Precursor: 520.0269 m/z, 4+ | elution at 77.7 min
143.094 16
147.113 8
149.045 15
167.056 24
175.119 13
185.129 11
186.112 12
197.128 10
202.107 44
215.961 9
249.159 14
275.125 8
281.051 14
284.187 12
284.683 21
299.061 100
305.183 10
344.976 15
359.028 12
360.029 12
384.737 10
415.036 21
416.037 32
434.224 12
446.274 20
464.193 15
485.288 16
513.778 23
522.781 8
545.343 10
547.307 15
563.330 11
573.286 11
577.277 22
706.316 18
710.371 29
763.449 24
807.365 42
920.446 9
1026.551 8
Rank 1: HHGIQLGTVTLITELC[+57.0215]ER - 0.99
Chemical formula: C89H149N27O28S
Calculated monoisotopic mass: 2076.0786 Da
Error: -0.1 ppm
Matched intensity: 24%
Backbone bonds with an ion: 9 of 17
Protein: AP-1 complex subunit gamma-like 2 (Ap1g2, O88512)
Location: 188-205
Taxon: Mus musculus
Observed mass: 2076.078 Da
Order not shown by the fragments: G3-Q5, L6-T10, C16-E17
Peak labels:
| m/z | ion |
|---|---|
| 807.37 | y6+ |
| 513.78 | b10-H2O++ |
| 577.28 | y4+ |
| 706.32 | y5+ |
| 464.19 | y3+ |
| 175.12 | y1+ |
| 573.29 | b5+ |
| 920.45 | y7+ |
| 522.78 | b10++ |
| 275.13 | b2+ |
| 1026.55 | b10-H2O+ |

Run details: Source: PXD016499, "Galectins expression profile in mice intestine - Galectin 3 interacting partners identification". Sample origin: Mus musculus. The sample: strain: C57BL/6; material: jejunum enterocytes. The digestion used trypsin. Which fragmentation method? HCD.